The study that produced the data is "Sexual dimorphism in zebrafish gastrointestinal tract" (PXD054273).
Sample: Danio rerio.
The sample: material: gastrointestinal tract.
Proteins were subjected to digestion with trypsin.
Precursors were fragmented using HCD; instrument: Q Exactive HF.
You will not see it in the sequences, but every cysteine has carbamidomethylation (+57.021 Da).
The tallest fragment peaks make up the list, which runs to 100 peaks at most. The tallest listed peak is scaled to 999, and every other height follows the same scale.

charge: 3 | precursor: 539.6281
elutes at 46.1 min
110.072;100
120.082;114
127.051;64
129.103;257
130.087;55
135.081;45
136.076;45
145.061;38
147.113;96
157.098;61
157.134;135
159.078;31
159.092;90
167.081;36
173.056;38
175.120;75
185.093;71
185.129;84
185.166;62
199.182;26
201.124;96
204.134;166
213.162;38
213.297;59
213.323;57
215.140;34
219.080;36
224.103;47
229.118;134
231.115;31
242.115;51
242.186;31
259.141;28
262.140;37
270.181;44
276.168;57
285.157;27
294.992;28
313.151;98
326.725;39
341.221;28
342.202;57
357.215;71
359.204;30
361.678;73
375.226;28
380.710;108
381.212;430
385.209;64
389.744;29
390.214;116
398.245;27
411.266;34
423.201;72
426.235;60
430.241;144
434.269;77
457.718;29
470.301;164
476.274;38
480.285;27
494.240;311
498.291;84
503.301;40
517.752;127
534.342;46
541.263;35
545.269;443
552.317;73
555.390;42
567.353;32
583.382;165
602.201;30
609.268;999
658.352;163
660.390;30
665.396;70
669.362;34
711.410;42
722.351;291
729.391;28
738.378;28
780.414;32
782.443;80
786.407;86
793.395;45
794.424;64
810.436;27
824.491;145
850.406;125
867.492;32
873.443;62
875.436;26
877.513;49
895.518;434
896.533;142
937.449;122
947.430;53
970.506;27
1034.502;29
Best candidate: IKDLLPSGAIDAM[+15.9949]TR
Probability: 0.99
Not ruled out: -
Molecular formula: C69H121N19O23S
Calculated monoisotopic mass: 1615.8603 Da
Error: +1.3 ppm
Share of listed intensity explained: 52%
Bond coverage: 13 of 14
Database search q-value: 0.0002
Precursor neutral mass: 1615.862 Da
Residues the ladder does not order: I1-K2
Fragment ions: 175.120 y1; 224.103 internal-PSG-H2O; 242.115 internal-PSG; 242.186 b2; 259.141 y2-NH3; 276.168 y2; 313.151 internal-PSGA; 342.202 internal-DLL; 357.215 b3; 359.204 y3-CH4SO; 361.678 y6^2; 375.226 b7-H2O^2; 423.201 y3; 426.235 internal-PSGAI; 430.241 y4-CH4SO; 470.301 b4; 494.240 y4; 517.752 y10^2; 541.263 internal-PSGAID; 545.269 y5-CH4SO; 555.390 a5; 583.382 b5; 609.268 y5; 658.352 y6-CH4SO; 722.351 y6; 729.391 y7-CH4SO; 793.395 y7; 824.491 b8; 850.406 y8; 873.443 y9-CH4SO; 877.513 b9-H2O; 895.518 b9; 937.449 y9; 1034.502 y10